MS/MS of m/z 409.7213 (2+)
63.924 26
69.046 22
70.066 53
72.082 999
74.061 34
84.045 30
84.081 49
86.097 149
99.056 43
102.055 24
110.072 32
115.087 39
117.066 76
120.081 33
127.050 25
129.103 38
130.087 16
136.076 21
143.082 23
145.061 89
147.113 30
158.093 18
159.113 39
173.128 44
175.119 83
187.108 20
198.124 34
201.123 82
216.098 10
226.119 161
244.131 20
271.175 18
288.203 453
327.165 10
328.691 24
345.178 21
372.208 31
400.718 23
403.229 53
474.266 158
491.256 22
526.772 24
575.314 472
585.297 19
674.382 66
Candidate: GSVTADLR, secure, 99%
Modified residues: none; Chemical formula: C33H59N11O13; Calculated monoisotopic mass: 817.4294 Da; Error: -1.6 ppm; Share of listed intensity explained: 84%; Bond coverage: 6 of 7; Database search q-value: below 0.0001; Source protein: TonB-dependent receptor (Pden_1368, A1B1S5); Location: 548-555; Species: Paracoccus denitrificans; Order not fixed by the main ion series: G1-S2
Interpreted peaks: 72.082 [immonium V], 74.061 [immonium T], 86.097 [immonium L/I], 117.066 [a2], 127.050 [b2-H2O], 145.061 [b2], 158.093 [y1-NH3], 159.113 [internal-SV-CO], 173.128 [internal-VT-CO], 175.119 [y1], 187.108 [internal-SV], 201.123 [internal-VT], 226.119 [b3-H2O], 244.131 [b3], 271.175 [y2-NH3], 288.203 [y2], 327.165 [b4-H2O], 328.691 [y6-H2O++], 345.178 [b4], 372.208 [y7-H2O++], 400.718 [precursor-H2O++], 403.229 [y3], 474.266 [y4], 575.314 [y5], 674.382 [y6]

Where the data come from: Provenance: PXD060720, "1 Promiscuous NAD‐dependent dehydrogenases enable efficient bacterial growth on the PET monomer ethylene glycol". Sample: Paracoccus denitrificans SD1. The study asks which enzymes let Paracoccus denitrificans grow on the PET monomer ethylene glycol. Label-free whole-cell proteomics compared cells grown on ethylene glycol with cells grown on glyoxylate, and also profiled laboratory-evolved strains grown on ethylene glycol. The proteins had been digested by trypsin. Instrument: Orbitrap Exploris 480, HCD.